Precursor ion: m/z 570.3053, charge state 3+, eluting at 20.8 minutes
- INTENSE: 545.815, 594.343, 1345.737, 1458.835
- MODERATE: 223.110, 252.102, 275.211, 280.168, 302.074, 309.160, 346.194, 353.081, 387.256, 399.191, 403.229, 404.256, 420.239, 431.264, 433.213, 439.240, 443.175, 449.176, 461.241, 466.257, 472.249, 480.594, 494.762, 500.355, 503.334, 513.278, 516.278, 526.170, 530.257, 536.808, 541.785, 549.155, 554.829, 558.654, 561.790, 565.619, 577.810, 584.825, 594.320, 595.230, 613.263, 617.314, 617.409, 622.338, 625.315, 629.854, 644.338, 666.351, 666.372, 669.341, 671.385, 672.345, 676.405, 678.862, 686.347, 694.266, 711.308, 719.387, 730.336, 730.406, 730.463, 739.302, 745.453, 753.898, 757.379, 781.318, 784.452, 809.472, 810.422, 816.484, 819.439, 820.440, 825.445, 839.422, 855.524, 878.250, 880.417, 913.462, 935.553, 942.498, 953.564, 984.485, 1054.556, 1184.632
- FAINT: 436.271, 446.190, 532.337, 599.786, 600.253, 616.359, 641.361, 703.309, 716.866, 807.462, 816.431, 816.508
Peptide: SYLSAPHHAELVEKK (99%)
Explained intensity: 34% | Backbone bonds with an ion: 10 of 14 | Stretches of unproven order: S1-Y2, E10-V12
What each peak is: {"1458.84": "y13", "594.34": "y10^2", "1345.74": "y12", "545.82": "y9^2", "275.21": "y2", "629.85": "y11^2", "223.11": "a2", "953.56": "y8", "404.26": "y3", "644.34": "b12-H2O^2", "433.21": "b4-H2O", "816.48": "y7", "745.45": "y6", "935.55": "y8-H2O", "536.81": "y9-H2O^2"}

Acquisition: The biological source of the sample is Arabidopsis thaliana. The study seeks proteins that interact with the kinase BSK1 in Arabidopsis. Experimental condition: material: seedlings; time: 10 days; extract: anti-GFP immunoprecipitation. The sample was digested using trypsin. Spectra were acquired by CID fragmentation; the instrument was timsTOF Pro.